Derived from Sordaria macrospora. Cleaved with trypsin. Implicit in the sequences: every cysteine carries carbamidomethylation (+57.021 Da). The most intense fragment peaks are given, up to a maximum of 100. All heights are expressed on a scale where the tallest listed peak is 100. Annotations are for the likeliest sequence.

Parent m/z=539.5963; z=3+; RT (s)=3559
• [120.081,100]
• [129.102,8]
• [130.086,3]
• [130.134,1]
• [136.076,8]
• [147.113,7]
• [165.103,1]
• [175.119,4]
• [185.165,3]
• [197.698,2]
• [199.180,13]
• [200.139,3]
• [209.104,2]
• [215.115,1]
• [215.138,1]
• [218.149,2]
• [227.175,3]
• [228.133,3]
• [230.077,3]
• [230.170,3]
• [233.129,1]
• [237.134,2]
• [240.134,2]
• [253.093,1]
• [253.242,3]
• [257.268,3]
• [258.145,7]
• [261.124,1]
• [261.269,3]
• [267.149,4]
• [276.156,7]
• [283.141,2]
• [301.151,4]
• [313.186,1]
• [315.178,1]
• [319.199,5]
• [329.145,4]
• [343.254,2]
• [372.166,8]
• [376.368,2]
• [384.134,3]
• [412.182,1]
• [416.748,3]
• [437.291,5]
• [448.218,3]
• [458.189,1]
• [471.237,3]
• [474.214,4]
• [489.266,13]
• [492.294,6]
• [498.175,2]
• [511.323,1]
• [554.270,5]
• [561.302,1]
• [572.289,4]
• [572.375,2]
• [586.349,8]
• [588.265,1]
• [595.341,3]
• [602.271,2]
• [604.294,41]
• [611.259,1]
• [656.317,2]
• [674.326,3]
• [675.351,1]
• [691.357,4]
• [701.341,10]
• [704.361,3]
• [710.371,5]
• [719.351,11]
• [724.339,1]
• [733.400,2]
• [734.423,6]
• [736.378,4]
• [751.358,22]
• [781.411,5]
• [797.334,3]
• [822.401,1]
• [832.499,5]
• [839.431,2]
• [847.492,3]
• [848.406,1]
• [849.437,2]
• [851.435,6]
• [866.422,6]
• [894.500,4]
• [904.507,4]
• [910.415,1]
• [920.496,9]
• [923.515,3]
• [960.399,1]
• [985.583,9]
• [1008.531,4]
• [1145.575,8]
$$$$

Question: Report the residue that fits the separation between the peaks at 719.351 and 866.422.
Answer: The distance between the peaks is 147.071, which fits the residue mass of phenylalanine (F), 147.068.

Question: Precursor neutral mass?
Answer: Taking the proton mass 1.00728 off the m/z and then multiplying by 3 gives 1615.767 Da.

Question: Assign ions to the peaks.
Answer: 147.113 (y1 +K), 276.156 (y2 +E), 489.266 (y5 +GGV), 604.294 (y6 +N(deam)), 751.358 (y7 +F), 372.166 (b3 +YAH), 471.237 (b4 +V), 572.289 (b5 +T), 719.351 (b6 +F), 866.422 (b7 +F), 129.102 (y1-H2O), 130.086 (y1-NH3), 258.145 (y2-H2O), 554.270 (b5-H2O), 701.341 (b6-H2O), 848.406 (b7-H2O), 691.357 (a6), 209.104 (AH internal), 230.077 (N(deam)GG internal), 237.134 (HV internal), 329.145 (N(deam)GGV internal), 120.081 (imm F), 136.076 (imm Y)

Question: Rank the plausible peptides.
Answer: {"YAHVTFFFN(deam)GGVEK": "high"}

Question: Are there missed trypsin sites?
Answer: Missed sites: 0.

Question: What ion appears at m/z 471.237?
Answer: m/z 471.237 is due to b4, that is, the first 4 residues (YAHV), charge 1+.

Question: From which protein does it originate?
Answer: 2,3-bisphosphoglycerate-independent phosphoglycerate mutase (SMACR_03693, A0A8S9A4J1), residues 336 to 349.

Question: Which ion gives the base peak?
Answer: The ion observed at m/z 120.081 is imm F. It represents the immonium ion of phenylalanine.